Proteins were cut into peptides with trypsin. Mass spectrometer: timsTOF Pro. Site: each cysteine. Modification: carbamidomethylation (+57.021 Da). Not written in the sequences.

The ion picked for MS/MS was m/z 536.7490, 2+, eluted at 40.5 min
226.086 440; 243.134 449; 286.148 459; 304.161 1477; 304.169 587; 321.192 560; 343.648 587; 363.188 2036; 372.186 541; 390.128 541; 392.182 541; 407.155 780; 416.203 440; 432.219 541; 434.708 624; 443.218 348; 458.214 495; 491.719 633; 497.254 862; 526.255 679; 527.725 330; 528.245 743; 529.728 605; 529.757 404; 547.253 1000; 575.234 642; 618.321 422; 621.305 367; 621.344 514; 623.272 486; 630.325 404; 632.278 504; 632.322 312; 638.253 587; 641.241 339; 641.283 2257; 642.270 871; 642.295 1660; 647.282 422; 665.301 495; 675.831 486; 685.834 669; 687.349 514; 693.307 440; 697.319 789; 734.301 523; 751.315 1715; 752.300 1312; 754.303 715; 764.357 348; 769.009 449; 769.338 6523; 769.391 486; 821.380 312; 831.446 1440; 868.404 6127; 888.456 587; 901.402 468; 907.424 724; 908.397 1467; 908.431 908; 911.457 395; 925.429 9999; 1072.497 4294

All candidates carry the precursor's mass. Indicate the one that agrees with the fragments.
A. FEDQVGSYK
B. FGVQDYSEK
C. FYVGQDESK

The answer is B. Per candidate, the matched b and y ions number 1 for A, 10 for B and 2 for C.

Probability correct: 99%
Fragment ions: y8 = 925.429; y6 = 769.338; y7 = 868.404; precursor = 1072.497; y5 = 641.283; y3 = 363.188; y8-17 = 908.397; y6-17 = 752.300; b5 = 547.253; internal QDY = 407.155; precursor-17^2+ = 528.245; y8-18 = 907.424; y4 = 526.255; y7^2+ = 434.708; b3 = 304.169; b4 = 432.219; y5-18 = 623.272